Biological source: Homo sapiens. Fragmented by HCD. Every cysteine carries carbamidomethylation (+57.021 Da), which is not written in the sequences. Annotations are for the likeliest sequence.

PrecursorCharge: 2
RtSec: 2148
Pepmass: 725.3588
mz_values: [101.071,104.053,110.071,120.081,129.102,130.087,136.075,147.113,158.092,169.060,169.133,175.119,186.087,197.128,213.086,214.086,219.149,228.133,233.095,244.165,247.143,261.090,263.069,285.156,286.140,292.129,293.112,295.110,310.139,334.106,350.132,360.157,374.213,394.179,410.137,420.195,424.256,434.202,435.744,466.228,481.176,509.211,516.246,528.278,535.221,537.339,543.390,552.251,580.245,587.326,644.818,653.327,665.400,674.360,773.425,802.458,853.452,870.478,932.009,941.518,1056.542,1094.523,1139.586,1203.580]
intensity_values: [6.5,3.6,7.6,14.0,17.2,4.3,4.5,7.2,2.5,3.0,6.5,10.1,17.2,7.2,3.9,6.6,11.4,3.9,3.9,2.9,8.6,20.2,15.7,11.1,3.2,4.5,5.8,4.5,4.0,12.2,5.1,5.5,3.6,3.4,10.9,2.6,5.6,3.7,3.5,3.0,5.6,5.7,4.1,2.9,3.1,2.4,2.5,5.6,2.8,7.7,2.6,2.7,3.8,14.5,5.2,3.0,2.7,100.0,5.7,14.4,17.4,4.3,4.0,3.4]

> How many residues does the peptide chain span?
Residue count: 15.

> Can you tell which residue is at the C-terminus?
R = arginine.

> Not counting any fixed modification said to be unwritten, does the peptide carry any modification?
Yes. The peptide carries the following: oxidation on M3.

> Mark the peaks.
y1 175.119; y4 374.213; y7 587.326; y8 674.360; y9 773.425; y10 870.478; y10 2+ 435.744; y11 941.518; y12 1056.542; y13 1203.580; b2 247.143; b3 394.179; b4 509.211; b5 580.245; y1-NH3 158.092; y10-NH3 853.452; y13-CH4SO 1139.586; b5-CH4SO 516.246; a2 219.149; a5 552.251; internal PV-CO 169.133; internal PV 197.128; internal VGA 228.133; internal M[+15.9949]D 263.069; internal GVGA 285.156; internal FM[+15.9949] 295.110; internal M[+15.9949]DA 334.106; internal FM[+15.9949]D 410.137; internal FM[+15.9949]DA 481.176; imm(M) 104.053; imm(F) 120.081

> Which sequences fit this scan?
VFM[+15.9949]DAPVSGGVGAAR - 99%

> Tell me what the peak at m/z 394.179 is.
You are looking at b3 at m/z 394.179, which corresponds to the first 3 residues (VFM), charge 1+.

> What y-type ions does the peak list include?
y1, y4, y7, y8, y9, y10, y11, y12 and y13.

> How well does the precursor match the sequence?
The m/z should be 725.3614 in theory, so the error is -3.6 ppm.